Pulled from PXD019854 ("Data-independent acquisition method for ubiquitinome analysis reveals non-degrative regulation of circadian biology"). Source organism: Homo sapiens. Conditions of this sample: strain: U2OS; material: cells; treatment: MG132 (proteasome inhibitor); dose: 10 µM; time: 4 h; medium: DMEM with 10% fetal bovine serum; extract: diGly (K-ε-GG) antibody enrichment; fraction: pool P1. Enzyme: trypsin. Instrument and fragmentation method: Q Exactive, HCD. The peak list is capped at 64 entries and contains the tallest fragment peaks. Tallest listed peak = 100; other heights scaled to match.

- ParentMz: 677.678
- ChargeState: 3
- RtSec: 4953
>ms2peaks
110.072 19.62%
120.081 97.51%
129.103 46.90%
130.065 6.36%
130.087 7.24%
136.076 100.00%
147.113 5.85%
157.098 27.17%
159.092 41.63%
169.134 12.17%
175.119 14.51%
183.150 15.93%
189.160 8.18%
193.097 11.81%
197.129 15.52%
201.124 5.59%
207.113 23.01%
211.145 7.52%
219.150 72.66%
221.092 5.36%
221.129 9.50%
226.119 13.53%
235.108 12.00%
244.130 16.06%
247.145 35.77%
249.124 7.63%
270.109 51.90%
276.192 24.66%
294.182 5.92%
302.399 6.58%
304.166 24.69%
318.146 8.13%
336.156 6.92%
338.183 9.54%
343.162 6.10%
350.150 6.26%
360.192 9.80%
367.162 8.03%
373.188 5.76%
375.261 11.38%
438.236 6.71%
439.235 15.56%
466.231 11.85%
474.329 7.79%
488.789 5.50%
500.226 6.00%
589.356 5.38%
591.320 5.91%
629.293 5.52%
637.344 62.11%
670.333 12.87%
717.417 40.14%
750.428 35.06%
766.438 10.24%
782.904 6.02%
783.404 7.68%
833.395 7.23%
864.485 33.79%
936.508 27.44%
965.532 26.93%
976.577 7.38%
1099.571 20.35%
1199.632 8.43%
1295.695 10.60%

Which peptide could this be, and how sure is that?
1. FVGYPGDPVYWLGK(+114.04)YR | secure

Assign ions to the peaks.
136.076	imm. Y
120.081	imm. F
219.150	a(2)
637.344	y(4)
270.109	internal-PGD
129.103	internal-VG-CO
159.092	imm. W
247.145	b(2)
750.428	y(5)
936.508	y(6)
157.098	internal-VG
304.166	b(3)
1099.571	y(7)
197.129	internal-PV
175.119	y(1)
169.134	internal-PV-CO
466.231	internal-PGDPV
193.097	internal-GY-CO
1295.695	y(9)
360.192	internal-PVY
338.183	y(2)
318.146	internal-GYP
367.162	internal-PGDP
783.404	y(12)^2 isotope
350.150	internal-YW
782.904	y(12)^2
629.293	internal-PGDPVY
221.092	internal-GY

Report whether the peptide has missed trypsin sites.
None present.

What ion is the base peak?
The signal at m/z 136.076 corresponds to imm. Y, namely the immonium ion of tyrosine.

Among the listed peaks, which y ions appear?
y1, y2, y4, y5, y6, y7, y9 and y12.